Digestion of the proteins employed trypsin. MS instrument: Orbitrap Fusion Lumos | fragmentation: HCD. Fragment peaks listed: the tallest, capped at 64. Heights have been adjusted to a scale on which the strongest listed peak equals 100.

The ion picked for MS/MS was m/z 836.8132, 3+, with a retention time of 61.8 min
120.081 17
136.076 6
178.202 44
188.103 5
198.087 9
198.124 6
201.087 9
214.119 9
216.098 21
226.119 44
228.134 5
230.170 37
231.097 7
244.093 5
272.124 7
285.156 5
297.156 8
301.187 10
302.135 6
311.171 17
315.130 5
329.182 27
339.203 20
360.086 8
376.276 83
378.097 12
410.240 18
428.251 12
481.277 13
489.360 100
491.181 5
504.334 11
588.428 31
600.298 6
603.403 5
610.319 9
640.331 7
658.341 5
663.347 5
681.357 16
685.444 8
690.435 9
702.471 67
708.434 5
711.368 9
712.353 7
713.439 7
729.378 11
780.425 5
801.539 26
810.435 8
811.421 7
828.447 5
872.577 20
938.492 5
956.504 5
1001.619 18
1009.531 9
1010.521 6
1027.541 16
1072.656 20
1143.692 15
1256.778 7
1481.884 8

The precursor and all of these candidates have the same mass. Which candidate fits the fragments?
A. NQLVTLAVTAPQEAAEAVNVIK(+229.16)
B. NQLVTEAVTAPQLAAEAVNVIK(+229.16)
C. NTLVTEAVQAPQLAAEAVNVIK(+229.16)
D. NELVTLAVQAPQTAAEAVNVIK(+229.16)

C, namely NTLVTEAVQAPQLAAEAVNVIK(+229.16). Series b and y, matched ions: 9 for A, 13 for B, 19 for C and 10 for D.

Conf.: 99%
Peak labels: 376.276 is y(1) | 489.360 is y(2) | 588.428 is y(3) | 702.471 is y(4) | 801.539 is y(5) | 872.577 is y(6) | 1001.619 is y(7) | 1072.656 is y(8) | 1143.692 is y(9) | 1256.778 is y(10) | 1481.884 is y(12) | 216.098 is b(2) | 329.182 is b(3) | 428.251 is b(4) | 658.341 is b(6) | 729.378 is b(7) | 828.447 is b(8) | 956.504 is b(9) | 1027.541 is b(10) | 685.444 is y(4)-17 | 198.087 is b(2)-18 | 311.171 is b(3)-18 | 410.240 is b(4)-18 | 640.331 is b(6)-18 | 711.368 is b(7)-18 | 712.353 is b(7)-17 | 810.435 is b(8)-18 | 811.421 is b(8)-17 | 938.492 is b(9)-18 | 1009.531 is b(10)-18 | 1010.521 is b(10)-17 | 188.103 is a(2) | 301.187 is a(3) | 198.124 is PQ-28 internal | 201.087 is EA internal | 214.119 is VN internal | 226.119 is PQ internal | 228.134 is VQ internal | 231.097 is TE internal | 272.124 is AAE internal | 285.156 is AVN internal | 297.156 is QAP internal | 302.135 is TEA internal | 339.203 is PQL internal | 481.277 is PQLAA internal | 610.319 is PQLAAE internal | 230.170 is whole tag